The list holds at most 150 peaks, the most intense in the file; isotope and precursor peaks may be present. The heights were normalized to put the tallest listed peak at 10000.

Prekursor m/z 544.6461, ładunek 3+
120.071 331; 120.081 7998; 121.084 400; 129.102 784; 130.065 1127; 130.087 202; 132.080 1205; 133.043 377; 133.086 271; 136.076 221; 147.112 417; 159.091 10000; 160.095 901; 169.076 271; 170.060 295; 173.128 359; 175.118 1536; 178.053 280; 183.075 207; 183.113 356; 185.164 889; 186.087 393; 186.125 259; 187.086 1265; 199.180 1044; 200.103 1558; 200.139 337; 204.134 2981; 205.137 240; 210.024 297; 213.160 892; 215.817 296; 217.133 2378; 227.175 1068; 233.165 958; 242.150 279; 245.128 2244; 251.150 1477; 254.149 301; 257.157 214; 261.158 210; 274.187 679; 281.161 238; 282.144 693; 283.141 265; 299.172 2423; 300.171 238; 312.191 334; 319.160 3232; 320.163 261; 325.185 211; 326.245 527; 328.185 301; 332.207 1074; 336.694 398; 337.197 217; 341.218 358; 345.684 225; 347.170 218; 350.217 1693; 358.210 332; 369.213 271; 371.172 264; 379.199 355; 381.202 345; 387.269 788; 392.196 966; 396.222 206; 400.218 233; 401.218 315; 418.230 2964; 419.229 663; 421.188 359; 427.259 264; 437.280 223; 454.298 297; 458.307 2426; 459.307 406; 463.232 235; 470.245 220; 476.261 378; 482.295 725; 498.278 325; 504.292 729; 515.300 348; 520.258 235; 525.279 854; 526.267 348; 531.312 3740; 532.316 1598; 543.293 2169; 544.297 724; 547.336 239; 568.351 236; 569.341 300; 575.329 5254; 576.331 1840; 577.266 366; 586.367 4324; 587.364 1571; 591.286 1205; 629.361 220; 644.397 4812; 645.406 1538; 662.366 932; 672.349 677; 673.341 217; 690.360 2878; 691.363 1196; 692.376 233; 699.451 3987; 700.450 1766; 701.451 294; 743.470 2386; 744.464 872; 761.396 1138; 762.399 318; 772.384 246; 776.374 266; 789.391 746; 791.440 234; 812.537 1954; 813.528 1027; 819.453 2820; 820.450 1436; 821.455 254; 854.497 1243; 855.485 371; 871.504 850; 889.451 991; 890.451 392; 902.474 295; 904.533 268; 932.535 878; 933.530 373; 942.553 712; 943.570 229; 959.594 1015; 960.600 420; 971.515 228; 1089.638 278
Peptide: QGIPFFAQVLLVDGK (high, 99%)
Chemical formula: C78H122N18O20 | Mass error: +5.0 ppm | Share of listed intensity explained: 39% | Precursor neutral mass: 1630.916 Da | Order taken from the database: Q1-G2
Fragment annotation:
immonium F: 120.081
immonium F iso1: 121.084
y_1-H2O: 129.102
y_1-NH3: 130.087
y_1: 147.112
b_2: 186.087
y_2-H2O: 186.125
y_2: 204.134
y_2 iso1: 205.137
y_5-H2O^2: 257.157
b_3-H2O: 281.161
b_3-NH3: 282.144
b_3: 299.172
y_3: 319.160
y_3 iso1: 320.163
internal VLL: 326.245
internal LVD: 328.185
internal QVL: 341.218
internal FAQ: 347.170
internal IPF: 358.210
b_4-NH3: 379.199
internal PFF: 392.196
b_4: 396.222
y_4-H2O: 400.218
y_4: 418.230
y_4 iso1: 419.229
y_8-H2O^2: 427.259
internal PFFA: 463.232
b_5-H2O: 525.279
b_5-NH3: 526.267
y_5: 531.312
y_5 iso1: 532.316
y_6: 644.397
y_6 iso1: 645.406
a_6: 662.366
b_6-H2O: 672.349
b_6-NH3: 673.341
b_6: 690.360
b_6 iso1: 691.363
y_7: 743.470
b_7: 761.396
b_7 iso1: 762.399
y_8-NH3: 854.497
b_8: 889.451
b_8 iso1: 890.451
y_9: 942.553
y_10: 1089.638
Probably co-isolated: HLVPGAPFLLQALVR [z=3] - y_1 175.118, b_2 251.150, y_2 274.187, b_3 350.217, y_3 387.269, y_4 458.307, b_5 504.292, b_6 575.329, y_5 586.367, y_6 699.451, y_7 812.537, b_8 819.453, b_9 932.535

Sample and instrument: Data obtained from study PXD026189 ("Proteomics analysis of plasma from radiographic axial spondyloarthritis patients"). Sample origin: Homo sapiens. Experimental condition: material: depleted plasma; time: baseline; treatment: none (pre-treatment); clinical group: axial spondyloarthritis, responder. Protein cleavage by trypsin. Note that the instrument was Q Exactive HF.